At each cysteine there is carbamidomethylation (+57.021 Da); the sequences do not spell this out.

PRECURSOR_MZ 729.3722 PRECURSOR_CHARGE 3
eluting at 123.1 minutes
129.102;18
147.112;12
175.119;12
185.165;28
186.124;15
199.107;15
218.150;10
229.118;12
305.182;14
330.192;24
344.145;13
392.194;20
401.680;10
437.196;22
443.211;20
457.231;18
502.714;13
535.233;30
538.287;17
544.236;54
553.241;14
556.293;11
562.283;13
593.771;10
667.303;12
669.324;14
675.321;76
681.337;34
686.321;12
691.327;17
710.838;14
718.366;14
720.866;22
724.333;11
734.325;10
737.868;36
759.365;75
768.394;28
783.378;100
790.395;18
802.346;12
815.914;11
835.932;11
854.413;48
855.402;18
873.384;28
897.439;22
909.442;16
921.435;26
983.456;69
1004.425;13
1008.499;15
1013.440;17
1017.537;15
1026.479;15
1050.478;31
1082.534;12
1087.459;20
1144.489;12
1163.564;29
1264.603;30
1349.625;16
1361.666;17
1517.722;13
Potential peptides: {"IVDDLLPAPEDVGKGESEFR": "99%"}
PTMs: none; Calculated mass: 2185.0903 Da; Error: +2.1 ppm; Backbone bonds with an ion: 11 of 19; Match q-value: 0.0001; Protein: Phenolphthiocerol/phthiocerol polyketide synthase subunit B (ppsB, P9WQE5); Protein positions: 1391-1410; Residues whose order the peaks leave open: I1-D4, P9-E10, G13-K14, E16-F19
Peak identities:
mz,ion
175.119,y1
185.165,a2
344.145,internal DDL
443.211,b4
457.231,internal DDLL
538.287,b5-H2O
556.293,b5
562.283,y10^2+
667.303,y5
675.321,y12^2+
710.838,y13^2+
724.333,y6
759.365,y14^2+
815.914,y15^2+
909.442,y8
921.435,y17-NH3^2+
1008.499,y9
1349.625,y12
1517.722,y14
Further peaks fit a co-eluting peptide: ESHPHDVAMTVEAPNYYAR (3+, m/z 729.67): y5 686.321, y6 783.378, b7 802.346, y7 854.413, b8 873.384, y8 983.456, b9 1004.425

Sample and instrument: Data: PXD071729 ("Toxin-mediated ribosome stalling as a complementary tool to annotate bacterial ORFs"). Species of origin: Mycobacterium tuberculosis H37Rv. The digesting enzyme was trypsin. The peptides were measured on Orbitrap Eclipse.